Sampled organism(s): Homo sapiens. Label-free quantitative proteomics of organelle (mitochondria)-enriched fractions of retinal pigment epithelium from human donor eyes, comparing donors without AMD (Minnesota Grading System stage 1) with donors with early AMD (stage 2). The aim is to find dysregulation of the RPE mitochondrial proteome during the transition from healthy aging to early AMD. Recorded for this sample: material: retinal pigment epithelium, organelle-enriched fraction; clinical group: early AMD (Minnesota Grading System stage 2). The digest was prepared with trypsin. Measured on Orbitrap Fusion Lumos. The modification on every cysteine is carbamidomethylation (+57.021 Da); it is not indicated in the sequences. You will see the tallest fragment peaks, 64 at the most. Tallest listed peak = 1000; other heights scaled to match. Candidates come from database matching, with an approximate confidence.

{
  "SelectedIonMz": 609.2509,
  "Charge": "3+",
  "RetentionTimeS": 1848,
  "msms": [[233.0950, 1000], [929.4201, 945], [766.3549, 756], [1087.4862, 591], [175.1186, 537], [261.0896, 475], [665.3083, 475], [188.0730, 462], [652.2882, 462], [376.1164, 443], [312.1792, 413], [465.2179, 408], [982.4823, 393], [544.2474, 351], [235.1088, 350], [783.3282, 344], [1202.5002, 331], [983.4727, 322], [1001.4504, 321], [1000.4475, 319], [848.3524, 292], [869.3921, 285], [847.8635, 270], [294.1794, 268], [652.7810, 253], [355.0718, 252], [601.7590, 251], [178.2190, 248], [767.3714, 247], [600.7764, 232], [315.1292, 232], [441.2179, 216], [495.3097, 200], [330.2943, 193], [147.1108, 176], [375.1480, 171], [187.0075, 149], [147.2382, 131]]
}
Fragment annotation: 175.1186 -> y1 | 312.1792 -> y2 | 441.2179 -> y3 | 665.3083 -> y5 | 766.3549 -> y6 | 929.4201 -> y7 | 465.2179 -> y7 2+ | 1000.4475 -> y8 | 1087.4862 -> y9 | 544.2474 -> y9 2+ | 1202.5002 -> y10 | 601.7590 -> y10 2+ | 652.2882 -> y11 2+ | 783.3282 -> y13 2+ | 847.8635 -> y14 2+ | 261.0896 -> b2 | 376.1164 -> b3 | 233.0950 -> a2 | 235.1088 -> int AY | 375.1480 -> int TDSA | 1001.4504 -> y8 iso1
Interpretation: MEDFTDSAYTSHEHR
Confidence: secure
PTMs: none
Molecular formula: C76H108N22O29S
Calculated monoisotopic mass: 1824.7373 Da
Bond coverage: 13 of 14
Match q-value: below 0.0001
Protein match: Alpha-catulin (CTNNAL1, Q9UBT7)
Species: Homo sapiens
Observed mass: 1824.731 Da
Stretches of unproven order: S11-H12